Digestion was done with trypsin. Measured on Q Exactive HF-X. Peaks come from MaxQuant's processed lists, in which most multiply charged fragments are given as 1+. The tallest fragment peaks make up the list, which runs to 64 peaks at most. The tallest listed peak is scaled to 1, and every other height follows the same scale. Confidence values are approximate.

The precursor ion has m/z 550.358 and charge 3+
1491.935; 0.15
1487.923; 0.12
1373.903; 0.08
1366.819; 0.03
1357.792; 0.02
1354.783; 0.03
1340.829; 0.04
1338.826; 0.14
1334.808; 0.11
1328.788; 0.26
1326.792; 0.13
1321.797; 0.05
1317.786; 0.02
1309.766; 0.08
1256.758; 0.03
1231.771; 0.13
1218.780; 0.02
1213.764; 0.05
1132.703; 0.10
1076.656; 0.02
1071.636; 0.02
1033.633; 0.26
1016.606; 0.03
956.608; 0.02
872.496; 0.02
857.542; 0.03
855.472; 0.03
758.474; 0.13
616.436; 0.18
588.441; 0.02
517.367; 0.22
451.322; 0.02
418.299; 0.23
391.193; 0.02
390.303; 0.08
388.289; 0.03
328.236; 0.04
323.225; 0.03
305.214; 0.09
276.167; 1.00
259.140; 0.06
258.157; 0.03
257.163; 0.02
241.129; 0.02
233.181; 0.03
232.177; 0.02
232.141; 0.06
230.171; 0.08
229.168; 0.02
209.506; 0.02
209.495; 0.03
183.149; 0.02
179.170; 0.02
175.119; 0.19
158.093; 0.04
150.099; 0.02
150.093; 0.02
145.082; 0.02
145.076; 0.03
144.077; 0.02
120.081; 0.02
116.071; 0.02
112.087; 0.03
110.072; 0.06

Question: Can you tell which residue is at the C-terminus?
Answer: Arginine, i.e. R.

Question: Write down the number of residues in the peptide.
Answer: Length: 9 residues.

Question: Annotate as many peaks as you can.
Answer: 112.087 imm R-17; 158.093 y1-17; 175.119 y1; 258.157 y2-18; 259.140 y2-17; 276.167 y2; 305.214 whole tag; 390.303 a1; 391.193 y3; 418.299 b1; 517.367 b2; 588.441 a3; 616.436 b3; 758.474 internal PLK[TMTpro]D; 1016.606 y6-17; 1033.633 y6; 1132.703 y7; 1213.764 y8-18; 1231.771 y8; 1373.903 b7

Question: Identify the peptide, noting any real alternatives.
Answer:
1. [TMTpro]-IVVPLK[TMTpro]DTR, 0.99

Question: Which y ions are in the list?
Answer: y1, y2, y3, y6, y7 and y8.

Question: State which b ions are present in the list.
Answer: b1, b2, b3 and b7.

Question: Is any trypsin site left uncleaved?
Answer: 1, on the C-terminal side of K6.

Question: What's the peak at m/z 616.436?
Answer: Peak m/z 616.436 -> b3: the first 3 residues (IVV), charge 1+.